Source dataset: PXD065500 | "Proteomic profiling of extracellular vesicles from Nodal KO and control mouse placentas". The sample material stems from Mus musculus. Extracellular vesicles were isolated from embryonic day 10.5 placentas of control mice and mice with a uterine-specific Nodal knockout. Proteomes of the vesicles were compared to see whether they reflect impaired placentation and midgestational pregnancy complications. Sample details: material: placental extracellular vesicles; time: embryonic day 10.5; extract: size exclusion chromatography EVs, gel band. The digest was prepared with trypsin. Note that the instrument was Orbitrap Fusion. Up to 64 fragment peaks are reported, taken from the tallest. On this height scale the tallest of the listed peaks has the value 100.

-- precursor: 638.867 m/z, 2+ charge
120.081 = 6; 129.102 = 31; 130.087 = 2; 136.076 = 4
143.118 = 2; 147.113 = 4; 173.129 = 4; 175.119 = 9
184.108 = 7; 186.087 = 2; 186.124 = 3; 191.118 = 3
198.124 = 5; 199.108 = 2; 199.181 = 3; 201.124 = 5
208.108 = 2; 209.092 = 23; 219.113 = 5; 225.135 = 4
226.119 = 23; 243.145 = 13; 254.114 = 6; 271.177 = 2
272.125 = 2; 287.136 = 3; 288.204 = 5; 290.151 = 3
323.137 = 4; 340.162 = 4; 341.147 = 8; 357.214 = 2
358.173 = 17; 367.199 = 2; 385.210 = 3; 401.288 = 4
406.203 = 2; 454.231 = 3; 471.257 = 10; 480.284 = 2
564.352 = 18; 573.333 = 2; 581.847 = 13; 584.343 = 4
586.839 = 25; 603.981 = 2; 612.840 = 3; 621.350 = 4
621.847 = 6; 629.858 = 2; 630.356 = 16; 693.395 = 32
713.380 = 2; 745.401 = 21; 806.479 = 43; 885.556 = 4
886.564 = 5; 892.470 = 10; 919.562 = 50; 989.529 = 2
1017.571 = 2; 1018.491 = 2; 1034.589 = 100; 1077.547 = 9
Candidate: NKDLLEYIIR - very strong, 99%
Modified residues: none; Chemical formula: C58H97N15O17; Intensity explained: 64%; Order not shown by the fragments: none
Labelled peaks:
ion	m/z
immonium Y	136.076
y1	175.119
b2-H2O	225.135
b2-NH3	226.119
b2	243.145
y2-NH3	271.177
y2	288.204
b3-H2O	340.162
b3-NH3	341.147
KDL internal	357.214
b3	358.173
y3	401.288
LEY internal	406.203
b4-NH3	454.231
b4	471.257
y4	564.352
y9-NH3²⁺	573.333
y9²⁺	581.847
b5	584.343
parent-H2O²⁺	629.858
parent-NH3²⁺	630.356
y5	693.395
b6	713.380
y6	806.479
y7	919.562
b8	989.529
y8-NH3	1017.571
y8	1034.589